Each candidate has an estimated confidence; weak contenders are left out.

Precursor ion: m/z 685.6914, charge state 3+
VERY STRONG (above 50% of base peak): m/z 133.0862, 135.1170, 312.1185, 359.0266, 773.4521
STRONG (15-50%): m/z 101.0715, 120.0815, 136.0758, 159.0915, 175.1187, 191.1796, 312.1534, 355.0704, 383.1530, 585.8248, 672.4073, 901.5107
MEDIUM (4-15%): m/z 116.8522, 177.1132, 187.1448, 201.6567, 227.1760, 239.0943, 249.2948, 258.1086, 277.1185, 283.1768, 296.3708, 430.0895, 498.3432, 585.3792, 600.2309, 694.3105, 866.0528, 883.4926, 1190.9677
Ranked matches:
* (-17.03)-QEAADTLLDTLQTSSPIIR, 90%
Error: -0.4 ppm
Bonds covered: 8 of 18
From protein: 26S proteasome regulatory non-ATPase subunit (Tb03.5L5.730, Q580S3)
Residues: 556-574
Protein's organism: Trypanosoma brucei
Observed mass: 2054.052 Da
Fragment assignments: 312.1185 (b3), 773.4521 (y7), 672.4073 (y6), 901.5107 (y8), 383.1530 (b4), 175.1187 (y1), 101.0715 (Imm-Q), 694.3105 (b7-H2O), 498.3432 (y4), 883.4926 (y8-H2O), 585.3792 (y5), 258.1086 (internal AAD)

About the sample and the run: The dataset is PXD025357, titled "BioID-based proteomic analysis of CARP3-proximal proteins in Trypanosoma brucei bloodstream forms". Species sampled: Trypanosoma brucei. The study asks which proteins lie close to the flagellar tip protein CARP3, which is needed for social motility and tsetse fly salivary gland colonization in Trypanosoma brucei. enzyme=trypsin. Tandem mass spectra were obtained on Q Exactive. Where isotope peaks gave a fragment's charge, it was converted to its singly charged m/z.